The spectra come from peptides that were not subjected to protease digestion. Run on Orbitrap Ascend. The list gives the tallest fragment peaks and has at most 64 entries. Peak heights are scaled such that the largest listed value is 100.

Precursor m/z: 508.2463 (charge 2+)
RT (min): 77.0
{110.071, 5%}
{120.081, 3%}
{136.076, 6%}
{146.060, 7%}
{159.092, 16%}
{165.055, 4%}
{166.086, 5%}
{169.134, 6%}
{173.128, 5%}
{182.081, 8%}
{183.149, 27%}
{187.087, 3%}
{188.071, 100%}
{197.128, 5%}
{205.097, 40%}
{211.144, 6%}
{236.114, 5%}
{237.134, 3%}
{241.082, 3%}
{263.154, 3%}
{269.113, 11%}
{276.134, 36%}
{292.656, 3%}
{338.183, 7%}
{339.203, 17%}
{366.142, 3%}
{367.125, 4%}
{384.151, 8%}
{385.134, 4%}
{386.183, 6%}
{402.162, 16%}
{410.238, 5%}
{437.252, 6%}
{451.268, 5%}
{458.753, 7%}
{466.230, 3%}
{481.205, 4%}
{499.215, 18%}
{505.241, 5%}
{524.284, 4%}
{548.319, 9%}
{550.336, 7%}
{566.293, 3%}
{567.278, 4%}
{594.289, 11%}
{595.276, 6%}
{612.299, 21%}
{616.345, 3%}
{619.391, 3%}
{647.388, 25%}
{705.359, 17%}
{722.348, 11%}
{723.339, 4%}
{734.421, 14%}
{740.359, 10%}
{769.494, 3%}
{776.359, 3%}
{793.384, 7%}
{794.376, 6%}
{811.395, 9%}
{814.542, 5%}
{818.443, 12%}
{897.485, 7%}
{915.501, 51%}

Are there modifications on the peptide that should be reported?
Nope.

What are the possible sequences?
1. QEGSPIQAW (prob. 99%)

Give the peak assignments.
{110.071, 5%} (unassigned)
{120.081, 3%} (unassigned)
{136.076, 6%} (unassigned)
{146.060, 7%} (unassigned)
{159.092, 16%} (imm W)
{165.055, 4%} (unassigned)
{166.086, 5%} (unassigned)
{169.134, 6%} (unassigned)
{173.128, 5%} (unassigned)
{182.081, 8%} (unassigned)
{183.149, 27%} (unassigned)
{187.087, 3%} (y1-H2O+)
{188.071, 100%} (unassigned)
{197.128, 5%} (unassigned)
{205.097, 40%} (y1+)
{211.144, 6%} (unassigned)
{236.114, 5%} (unassigned)
{237.134, 3%} (unassigned)
{241.082, 3%} (b2-NH3+)
{263.154, 3%} (unassigned)
{269.113, 11%} (unassigned)
{276.134, 36%} (y2+)
{292.656, 3%} (unassigned)
{338.183, 7%} (unassigned)
{339.203, 17%} (internal PIQ)
{366.142, 3%} (unassigned)
{367.125, 4%} (unassigned)
{384.151, 8%} (b4-H2O+)
{385.134, 4%} (b4-NH3+)
{386.183, 6%} (y3-H2O+)
{402.162, 16%} (b4+)
{410.238, 5%} (internal PIQA)
{437.252, 6%} (unassigned)
{451.268, 5%} (unassigned)
{458.753, 7%} (unassigned)
{466.230, 3%} (unassigned)
{481.205, 4%} (b5-H2O+)
{499.215, 18%} (b5+)
{505.241, 5%} (unassigned)
{524.284, 4%} (unassigned)
{548.319, 9%} (unassigned)
{550.336, 7%} (unassigned)
{566.293, 3%} (unassigned)
{567.278, 4%} (unassigned)
{594.289, 11%} (b6-H2O+)
{595.276, 6%} (b6-NH3+)
{612.299, 21%} (b6+)
{616.345, 3%} (unassigned)
{619.391, 3%} (unassigned)
{647.388, 25%} (unassigned)
{705.359, 17%} (unassigned)
{722.348, 11%} (b7-H2O+)
{723.339, 4%} (unassigned)
{734.421, 14%} (unassigned)
{740.359, 10%} (b7+)
{769.494, 3%} (unassigned)
{776.359, 3%} (unassigned)
{793.384, 7%} (b8-H2O+)
{794.376, 6%} (b8-NH3+)
{811.395, 9%} (b8+)
{814.542, 5%} (unassigned)
{818.443, 12%} (unassigned)
{897.485, 7%} (unassigned)
{915.501, 51%} (unassigned)

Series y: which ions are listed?
y1 and y2.

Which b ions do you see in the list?
b4, b5, b6, b7 and b8.